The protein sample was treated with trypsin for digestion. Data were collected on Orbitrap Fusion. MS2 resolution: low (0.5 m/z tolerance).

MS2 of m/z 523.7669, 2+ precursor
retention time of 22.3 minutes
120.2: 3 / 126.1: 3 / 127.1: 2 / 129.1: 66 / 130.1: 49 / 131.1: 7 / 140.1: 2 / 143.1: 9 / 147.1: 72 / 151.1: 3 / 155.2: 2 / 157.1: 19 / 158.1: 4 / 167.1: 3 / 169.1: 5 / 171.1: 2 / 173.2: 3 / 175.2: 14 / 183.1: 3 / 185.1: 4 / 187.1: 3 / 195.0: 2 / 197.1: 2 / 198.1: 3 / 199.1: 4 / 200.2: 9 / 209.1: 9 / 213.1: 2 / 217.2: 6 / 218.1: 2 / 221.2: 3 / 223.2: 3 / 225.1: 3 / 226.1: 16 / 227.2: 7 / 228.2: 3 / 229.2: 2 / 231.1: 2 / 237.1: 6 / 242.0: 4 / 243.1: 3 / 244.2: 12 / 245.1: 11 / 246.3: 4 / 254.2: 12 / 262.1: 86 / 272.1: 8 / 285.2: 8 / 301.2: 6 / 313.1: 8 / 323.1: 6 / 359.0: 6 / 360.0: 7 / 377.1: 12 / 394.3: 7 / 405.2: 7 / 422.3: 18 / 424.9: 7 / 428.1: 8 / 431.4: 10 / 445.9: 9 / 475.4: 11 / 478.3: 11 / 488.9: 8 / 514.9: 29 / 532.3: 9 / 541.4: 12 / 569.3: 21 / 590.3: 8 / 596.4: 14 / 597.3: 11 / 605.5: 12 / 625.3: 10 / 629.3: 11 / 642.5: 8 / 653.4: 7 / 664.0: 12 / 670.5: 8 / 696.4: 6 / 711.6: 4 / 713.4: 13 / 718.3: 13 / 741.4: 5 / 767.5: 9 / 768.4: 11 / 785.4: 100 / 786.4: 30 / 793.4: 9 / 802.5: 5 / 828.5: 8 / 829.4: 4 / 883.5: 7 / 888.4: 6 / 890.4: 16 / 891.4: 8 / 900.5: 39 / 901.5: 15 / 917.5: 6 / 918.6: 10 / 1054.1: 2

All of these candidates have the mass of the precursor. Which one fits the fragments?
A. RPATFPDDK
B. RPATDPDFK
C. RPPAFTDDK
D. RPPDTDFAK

C. Matched b and y ions stand at 11 for A, 8 for B, 17 for C and 9 for D.

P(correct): 0.99
Peak assignments: 120.2 (imm. F) | 129.1 (a1 or y1-H2O) | 147.1 (y1) | 226.1 (a2) | 237.1 (b2-NH3) | 244.2 (y2-H2O) | 254.2 (b2) | 262.1 (y2) | 285.2 (b5²⁺) | 313.1 (y5²⁺) | 377.1 (y3) | 394.3 (a4) | 405.2 (b4-NH3) | 422.3 (b4) | 445.9 (y8²⁺) | 478.3 (y4) | 514.9 (precursor-H2O²⁺) | 541.4 (a5) | 569.3 (b5) | 625.3 (y5) | 653.4 (b6-NH3) | 670.5 (b6) | 696.4 (y6) | 767.5 (b7-H2O) | 768.4 (b7-NH3) | 785.4 (b7) | 786.4 (b7 M+1) | 793.4 (y7) | 883.5 (b8-NH3) | 890.4 (y8) | 891.4 (y8 M+1) | 900.5 (b8) | 901.5 (b8 M+1)